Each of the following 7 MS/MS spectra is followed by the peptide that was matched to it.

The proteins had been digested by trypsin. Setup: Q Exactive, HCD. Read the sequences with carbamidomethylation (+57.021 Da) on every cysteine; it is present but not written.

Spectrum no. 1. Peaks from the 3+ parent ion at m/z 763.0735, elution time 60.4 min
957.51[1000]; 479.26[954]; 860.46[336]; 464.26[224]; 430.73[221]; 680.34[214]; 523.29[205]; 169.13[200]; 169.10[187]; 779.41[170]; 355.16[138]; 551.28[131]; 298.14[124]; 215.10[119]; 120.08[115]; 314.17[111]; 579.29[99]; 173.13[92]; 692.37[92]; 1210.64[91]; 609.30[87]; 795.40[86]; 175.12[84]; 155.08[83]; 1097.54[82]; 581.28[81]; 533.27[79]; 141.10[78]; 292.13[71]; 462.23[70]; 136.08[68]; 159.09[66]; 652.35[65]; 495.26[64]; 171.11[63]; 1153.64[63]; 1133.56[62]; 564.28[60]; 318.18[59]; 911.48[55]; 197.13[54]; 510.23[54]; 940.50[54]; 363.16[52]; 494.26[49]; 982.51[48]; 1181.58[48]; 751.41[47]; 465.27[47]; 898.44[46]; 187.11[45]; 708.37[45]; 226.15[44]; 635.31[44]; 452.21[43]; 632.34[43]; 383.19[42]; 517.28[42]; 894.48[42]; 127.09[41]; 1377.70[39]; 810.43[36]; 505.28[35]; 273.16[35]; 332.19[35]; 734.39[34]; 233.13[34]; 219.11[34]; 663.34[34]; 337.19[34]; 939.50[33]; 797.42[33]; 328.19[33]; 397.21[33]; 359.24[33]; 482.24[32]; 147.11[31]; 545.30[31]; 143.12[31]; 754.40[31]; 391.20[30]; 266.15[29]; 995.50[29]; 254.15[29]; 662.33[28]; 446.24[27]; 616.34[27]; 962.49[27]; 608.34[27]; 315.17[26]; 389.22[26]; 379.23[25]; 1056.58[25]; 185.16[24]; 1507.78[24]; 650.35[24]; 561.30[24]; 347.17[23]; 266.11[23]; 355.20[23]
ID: VAFAGYAVPAEGPVPPAIDFAAR picked at isotope +1
Estimated confidence: 90%
Chemical formula: C108H160N26O29
Monoisotopic mass: 2285.1845 Da
Matched intensity: 69%
Backbone bonds with an ion: 16 of 22
Interpreted peaks: 957.51 -> y9, 479.26 -> y9++, 860.46 -> y8, 464.26 -> y4, 430.73 -> y8++, 680.34 -> b7, 169.13 -> int. VP-CO, 169.10 -> int. PA, 779.41 -> b8, 355.16 -> int. PAEG, 551.28 -> int. PAEGPV, 298.14 -> int. PAE, 120.08 -> F immonium, 579.29 -> y5, 692.37 -> y6, 1210.64 -> y12, 609.30 -> b6, 175.12 -> y1, 155.08 -> int. GP, 141.10 -> int. PA-CO, 292.13 -> int. AGY, 136.08 -> Y immonium, 171.11 -> b2, 1153.64 -> y11, 1133.56 -> b12, 318.18 -> b3, 197.13 -> int. VP, 940.50 -> y9-NH3, 494.26 -> int. PPAID, 751.41 -> a8, 452.21 -> int. PAEGP, 383.19 -> int. EGPV, 127.09 -> int. GP-CO, 219.11 -> int. AF, 939.50 -> y9-H2O, 397.21 -> int. VPAE, 143.12 -> a2, 754.40 -> y15++, 391.20 -> int. GYAV, 266.15 -> int. PPA, 254.15 -> int. GPV, 662.33 -> b7-H2O, 446.24 -> b5, 389.22 -> b4, 379.23 -> int. PPAI, 1056.58 -> y10, 1507.78 -> y15, 347.17 -> int. AFAG

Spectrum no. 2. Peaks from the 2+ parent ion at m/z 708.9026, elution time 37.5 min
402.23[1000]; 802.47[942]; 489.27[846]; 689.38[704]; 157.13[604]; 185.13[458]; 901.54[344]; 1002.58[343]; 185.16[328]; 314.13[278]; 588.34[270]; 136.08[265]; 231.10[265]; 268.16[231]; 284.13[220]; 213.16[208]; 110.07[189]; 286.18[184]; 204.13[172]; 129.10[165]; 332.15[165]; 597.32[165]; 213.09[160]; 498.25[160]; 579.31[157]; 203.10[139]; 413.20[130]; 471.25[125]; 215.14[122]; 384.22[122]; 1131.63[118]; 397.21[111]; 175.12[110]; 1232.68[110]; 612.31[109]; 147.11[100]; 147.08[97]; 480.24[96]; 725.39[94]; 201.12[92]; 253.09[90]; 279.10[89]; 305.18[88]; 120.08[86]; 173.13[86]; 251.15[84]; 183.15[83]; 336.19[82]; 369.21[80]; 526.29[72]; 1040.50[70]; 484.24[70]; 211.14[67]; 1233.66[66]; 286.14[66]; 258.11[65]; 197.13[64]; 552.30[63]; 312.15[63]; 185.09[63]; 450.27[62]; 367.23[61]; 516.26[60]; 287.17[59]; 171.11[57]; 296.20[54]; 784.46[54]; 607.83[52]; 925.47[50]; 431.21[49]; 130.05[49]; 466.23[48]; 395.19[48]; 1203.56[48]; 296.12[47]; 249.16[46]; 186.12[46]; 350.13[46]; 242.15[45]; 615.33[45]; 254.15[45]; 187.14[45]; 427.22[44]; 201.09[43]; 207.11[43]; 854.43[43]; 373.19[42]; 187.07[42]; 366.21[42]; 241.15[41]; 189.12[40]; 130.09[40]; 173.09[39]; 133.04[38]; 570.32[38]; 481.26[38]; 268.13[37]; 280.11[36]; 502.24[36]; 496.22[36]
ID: ALTETVITVSPTGK
Estimated confidence: 99%
Chemical formula: C62H109N15O22
Monoisotopic mass: 1415.7872 Da
Matched intensity: 72%
Backbone bonds with an ion: 12 of 13
Interpreted peaks: 402.23 -> y4, 802.47 -> y8, 489.27 -> y5, 689.38 -> y7, 157.13 -> a2, 185.13 -> b2, 901.54 -> y9, 1002.58 -> y10, 185.16 -> int. VI-CO, 314.13 -> int. TET-H2O, 588.34 -> y6, 231.10 -> int. TE, 268.16 -> b3-H2O, 213.16 -> int. VI, 286.18 -> b3, 204.13 -> y2, 129.10 -> y1-H2O, 332.15 -> int. TET, 597.32 -> b6-H2O, 213.09 -> int. TE-H2O, 498.25 -> b5-H2O, 203.10 -> int. TE-CO, 471.25 -> y5-H2O, 215.14 -> int. LT, 384.22 -> y4-H2O, 1131.63 -> y11, 397.21 -> b4-H2O, 1232.68 -> y12, 147.11 -> y1, 201.12 -> int. TV, 305.18 -> y3, 173.13 -> int. TV-CO, 336.19 -> y7-H2O++, 286.14 -> int. SPT, 197.13 -> int. LT-H2O, 185.09 -> int. SP, 516.26 -> b5, 287.17 -> y3-H2O, 784.46 -> y8-H2O, 431.21 -> int. TETV, 186.12 -> y2-H2O, 615.33 -> b6, 187.14 -> int. LT-CO, 130.09 -> y1-NH3, 570.32 -> y6-H2O

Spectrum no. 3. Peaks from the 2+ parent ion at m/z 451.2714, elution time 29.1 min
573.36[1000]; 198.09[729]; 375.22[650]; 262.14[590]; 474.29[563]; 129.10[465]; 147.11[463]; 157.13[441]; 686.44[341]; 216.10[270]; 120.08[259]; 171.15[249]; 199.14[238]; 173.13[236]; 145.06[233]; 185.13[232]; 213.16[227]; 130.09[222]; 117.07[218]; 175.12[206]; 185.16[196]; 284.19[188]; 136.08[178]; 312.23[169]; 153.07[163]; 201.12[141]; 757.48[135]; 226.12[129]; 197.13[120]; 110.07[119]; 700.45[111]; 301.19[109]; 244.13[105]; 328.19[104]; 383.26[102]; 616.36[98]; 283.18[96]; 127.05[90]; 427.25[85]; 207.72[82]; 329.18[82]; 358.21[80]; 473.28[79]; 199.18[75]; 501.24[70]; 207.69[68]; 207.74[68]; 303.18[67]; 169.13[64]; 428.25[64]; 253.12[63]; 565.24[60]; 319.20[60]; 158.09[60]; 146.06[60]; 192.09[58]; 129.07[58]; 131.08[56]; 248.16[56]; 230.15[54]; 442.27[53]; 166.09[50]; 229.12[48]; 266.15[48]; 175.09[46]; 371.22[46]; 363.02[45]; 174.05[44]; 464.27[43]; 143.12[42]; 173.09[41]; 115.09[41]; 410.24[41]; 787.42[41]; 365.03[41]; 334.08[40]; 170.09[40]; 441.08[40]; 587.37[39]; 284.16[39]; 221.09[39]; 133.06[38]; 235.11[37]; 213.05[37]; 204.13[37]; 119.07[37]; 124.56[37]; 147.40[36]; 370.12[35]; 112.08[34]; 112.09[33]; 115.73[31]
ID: GSAIVVLDK
Estimated confidence: 99%
Chemical formula: C40H72N10O13
Monoisotopic mass: 900.5280 Da
Matched intensity: 68%
Backbone bonds with an ion: 7 of 8
Interpreted peaks: 573.36 -> y5, 198.09 -> b3-H2O, 375.22 -> y3, 262.14 -> y2, 474.29 -> y4, 129.10 -> y1-H2O, 147.11 -> y1, 157.13 -> int. AI-CO, 686.44 -> y6, 216.10 -> b3, 171.15 -> int. VV-CO, 199.14 -> int. VV, 145.06 -> b2, 185.13 -> int. AI, 213.16 -> int. IV, 130.09 -> y1-NH3, 117.07 -> a2, 185.16 -> int. IV-CO, 284.19 -> int. AIV, 312.23 -> int. IVV, 201.12 -> int. LD-CO, 757.48 -> y7, 301.19 -> a4, 244.13 -> y2-H2O, 328.19 -> int. VLD, 383.26 -> int. AIVV, 127.05 -> b2-H2O, 427.25 -> int. VVLD, 329.18 -> b4, 428.25 -> b5, 442.27 -> parent-H2O++, 229.12 -> int. LD, 410.24 -> b5-H2O

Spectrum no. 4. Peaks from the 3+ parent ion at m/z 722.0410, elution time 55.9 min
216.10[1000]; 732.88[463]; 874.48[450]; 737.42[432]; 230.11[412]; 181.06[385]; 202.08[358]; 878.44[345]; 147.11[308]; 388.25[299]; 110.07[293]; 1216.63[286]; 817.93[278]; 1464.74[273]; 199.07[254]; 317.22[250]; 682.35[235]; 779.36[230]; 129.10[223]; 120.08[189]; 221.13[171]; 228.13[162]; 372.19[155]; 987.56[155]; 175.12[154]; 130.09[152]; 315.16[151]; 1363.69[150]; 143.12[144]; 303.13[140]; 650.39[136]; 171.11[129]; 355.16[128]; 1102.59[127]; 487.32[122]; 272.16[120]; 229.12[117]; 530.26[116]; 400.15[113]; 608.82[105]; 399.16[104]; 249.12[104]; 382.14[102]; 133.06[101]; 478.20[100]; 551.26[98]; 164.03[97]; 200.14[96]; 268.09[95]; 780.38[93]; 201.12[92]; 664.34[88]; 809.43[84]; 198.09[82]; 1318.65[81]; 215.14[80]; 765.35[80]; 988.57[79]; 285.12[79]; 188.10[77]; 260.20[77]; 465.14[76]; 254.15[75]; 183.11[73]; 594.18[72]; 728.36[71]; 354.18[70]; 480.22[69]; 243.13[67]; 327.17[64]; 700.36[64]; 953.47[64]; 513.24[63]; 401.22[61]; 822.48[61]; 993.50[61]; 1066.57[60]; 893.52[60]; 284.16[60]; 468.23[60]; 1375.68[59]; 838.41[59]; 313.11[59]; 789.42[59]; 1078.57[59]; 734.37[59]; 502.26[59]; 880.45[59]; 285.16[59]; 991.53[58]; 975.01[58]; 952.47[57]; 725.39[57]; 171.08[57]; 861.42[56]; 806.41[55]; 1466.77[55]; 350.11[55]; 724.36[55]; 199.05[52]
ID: SQSNLGITFNDLHSYVAGLK
Estimated confidence: 99%
Chemical formula: C96H150N26O31
Monoisotopic mass: 2163.0960 Da
Matched intensity: 67%
Backbone bonds with an ion: 17 of 19
Interpreted peaks: 216.10 -> b2, 732.88 -> y13++, 874.48 -> y8, 737.42 -> y7, 202.08 -> int. SN, 147.11 -> y1, 388.25 -> y4, 110.07 -> H immonium, 1216.63 -> y11, 817.93 -> y15++, 1464.74 -> y13, 199.07 -> b2-NH3, 317.22 -> y3, 682.35 -> y12++, 129.10 -> y1-H2O, 120.08 -> F immonium, 221.13 -> int. TF-CO, 228.13 -> int. NL, 372.19 -> int. SNLG, 987.56 -> y9, 130.09 -> y1-NH3, 315.16 -> int. SNL, 1363.69 -> y12, 143.12 -> int. LG-CO, 303.13 -> b3, 650.39 -> y6, 171.11 -> int. LG, 1102.59 -> y10, 487.32 -> y5, 272.16 -> int. GIT, 229.12 -> int. DL, 530.26 -> b5, 400.15 -> b4-NH3, 608.82 -> y11++, 399.16 -> b4-H2O, 249.12 -> int. TF, 200.14 -> int. NL-CO, 201.12 -> int. DL-CO, 198.09 -> b2-H2O, 215.14 -> int. IT, 285.12 -> b3-H2O, 188.10 -> a2, 260.20 -> y2, 254.15 -> int. GIT-H2O, 480.22 -> int. NDLH, 700.36 -> b7, 789.42 -> y14++, 502.26 -> a5, 285.16 -> int. NLG, 975.01 -> y18++, 724.36 -> y13-NH3++

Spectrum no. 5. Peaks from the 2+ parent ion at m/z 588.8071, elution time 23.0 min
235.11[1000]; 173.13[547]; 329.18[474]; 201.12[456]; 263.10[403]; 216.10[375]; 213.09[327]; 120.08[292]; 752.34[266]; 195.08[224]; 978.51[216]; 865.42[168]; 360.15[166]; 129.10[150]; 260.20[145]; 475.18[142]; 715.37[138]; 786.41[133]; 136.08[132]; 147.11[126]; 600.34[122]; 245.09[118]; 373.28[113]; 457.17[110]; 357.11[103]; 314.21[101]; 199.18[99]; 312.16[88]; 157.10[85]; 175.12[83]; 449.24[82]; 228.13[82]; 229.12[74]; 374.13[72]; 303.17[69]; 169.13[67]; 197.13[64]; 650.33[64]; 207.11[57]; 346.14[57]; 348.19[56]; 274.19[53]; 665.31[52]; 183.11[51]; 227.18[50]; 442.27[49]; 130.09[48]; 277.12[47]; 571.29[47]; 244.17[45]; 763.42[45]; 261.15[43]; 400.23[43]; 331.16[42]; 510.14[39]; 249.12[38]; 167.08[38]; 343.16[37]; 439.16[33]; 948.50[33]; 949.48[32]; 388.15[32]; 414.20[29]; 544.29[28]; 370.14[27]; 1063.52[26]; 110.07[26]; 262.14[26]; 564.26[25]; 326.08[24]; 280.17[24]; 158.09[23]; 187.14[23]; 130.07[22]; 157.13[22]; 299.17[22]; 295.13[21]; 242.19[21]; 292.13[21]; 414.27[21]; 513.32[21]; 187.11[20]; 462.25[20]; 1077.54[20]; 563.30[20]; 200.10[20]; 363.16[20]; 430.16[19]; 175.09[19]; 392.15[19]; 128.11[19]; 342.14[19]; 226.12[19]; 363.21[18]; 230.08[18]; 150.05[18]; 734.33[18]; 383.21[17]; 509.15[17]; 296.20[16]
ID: IDNALSTTVDK
Estimated confidence: 90%
Chemical formula: C49H85N13O20
Monoisotopic mass: 1175.6034 Da
Matched intensity: 12%
Backbone bonds with an ion: 9 of 10
Interpreted peaks: 201.12 -> a2, 129.10 -> y1-H2O, 147.11 -> y1, 229.12 -> b2, 650.33 -> y6, 130.09 -> y1-NH3, 763.42 -> y7, 343.16 -> b3, 948.50 -> y9, 414.20 -> b4, 1063.52 -> y10, 262.14 -> y2, 462.25 -> y4, 563.30 -> y5

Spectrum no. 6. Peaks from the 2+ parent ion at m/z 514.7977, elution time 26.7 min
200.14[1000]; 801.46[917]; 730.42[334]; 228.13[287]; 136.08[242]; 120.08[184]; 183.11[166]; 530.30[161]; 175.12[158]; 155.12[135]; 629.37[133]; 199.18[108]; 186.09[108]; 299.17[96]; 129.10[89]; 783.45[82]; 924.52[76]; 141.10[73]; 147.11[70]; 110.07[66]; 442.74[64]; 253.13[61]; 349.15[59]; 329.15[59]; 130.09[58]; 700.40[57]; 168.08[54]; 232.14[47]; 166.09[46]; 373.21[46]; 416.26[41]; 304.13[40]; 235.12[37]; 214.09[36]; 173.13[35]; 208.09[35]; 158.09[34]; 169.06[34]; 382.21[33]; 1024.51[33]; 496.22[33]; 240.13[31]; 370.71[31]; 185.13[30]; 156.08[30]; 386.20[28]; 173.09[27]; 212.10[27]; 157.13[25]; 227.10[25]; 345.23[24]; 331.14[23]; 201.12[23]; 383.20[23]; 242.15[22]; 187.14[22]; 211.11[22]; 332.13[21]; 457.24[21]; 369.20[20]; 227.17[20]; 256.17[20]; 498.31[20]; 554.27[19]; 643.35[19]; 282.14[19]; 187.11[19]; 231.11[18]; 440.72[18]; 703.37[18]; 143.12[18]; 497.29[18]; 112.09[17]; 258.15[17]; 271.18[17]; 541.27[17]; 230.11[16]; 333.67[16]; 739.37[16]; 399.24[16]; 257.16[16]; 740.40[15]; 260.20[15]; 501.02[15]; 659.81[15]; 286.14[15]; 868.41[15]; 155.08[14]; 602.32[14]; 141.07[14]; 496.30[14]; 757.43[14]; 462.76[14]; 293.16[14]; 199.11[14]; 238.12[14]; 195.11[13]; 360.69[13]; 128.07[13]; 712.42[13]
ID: NIATVNALGR
Estimated confidence: 99%
Chemical formula: C43H77N15O14
Monoisotopic mass: 1027.5774 Da
Matched intensity: 60%
Backbone bonds with an ion: 8 of 9
Interpreted peaks: 200.14 -> a2, 801.46 -> y8, 730.42 -> y7, 228.13 -> b2, 183.11 -> int. TV-H2O, 530.30 -> y5, 175.12 -> y1, 629.37 -> y6, 186.09 -> int. NA, 299.17 -> b3, 783.45 -> y8-H2O, 232.14 -> y2, 416.26 -> y4, 173.13 -> int. TV-CO, 158.09 -> y1-NH3, 382.21 -> b4-H2O, 185.13 -> int. IA, 386.20 -> int. ATVN, 173.09 -> int. AT, 157.13 -> int. IA-CO, 345.23 -> y3, 201.12 -> int. TV, 242.15 -> int. ALG, 211.11 -> b2-NH3, 282.14 -> b3-NH3, 112.09 -> R-NH3 immonium, 271.18 -> a3, 399.24 -> y4-NH3, 155.08 -> int. AT-H2O, 712.42 -> y7-H2O

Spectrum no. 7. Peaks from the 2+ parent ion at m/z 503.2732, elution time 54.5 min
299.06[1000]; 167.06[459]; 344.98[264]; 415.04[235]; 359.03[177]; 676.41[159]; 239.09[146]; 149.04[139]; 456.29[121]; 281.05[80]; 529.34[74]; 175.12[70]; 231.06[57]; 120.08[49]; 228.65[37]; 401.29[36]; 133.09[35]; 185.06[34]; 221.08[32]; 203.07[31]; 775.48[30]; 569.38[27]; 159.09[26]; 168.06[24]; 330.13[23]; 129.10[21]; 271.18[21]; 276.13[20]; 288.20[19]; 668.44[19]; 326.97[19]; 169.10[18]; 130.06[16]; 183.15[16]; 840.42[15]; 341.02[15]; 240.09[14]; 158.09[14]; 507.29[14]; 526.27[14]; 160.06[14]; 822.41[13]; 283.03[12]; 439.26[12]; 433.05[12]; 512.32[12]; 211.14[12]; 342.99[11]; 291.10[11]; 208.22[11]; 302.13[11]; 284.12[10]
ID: DDVFQLLR
Estimated confidence: 99%
Chemical formula: C45H72N12O14
Monoisotopic mass: 1004.5291 Da
Matched intensity: 16%
Backbone bonds with an ion: 6 of 7
Interpreted peaks: 676.41 -> y5, 529.34 -> y4, 175.12 -> y1, 231.06 -> b2, 120.08 -> F immonium, 401.29 -> y3, 203.07 -> a2, 775.48 -> y6, 330.13 -> b3, 271.18 -> y2-NH3, 288.20 -> y2, 158.09 -> y1-NH3, 512.32 -> y4-NH3, 302.13 -> a3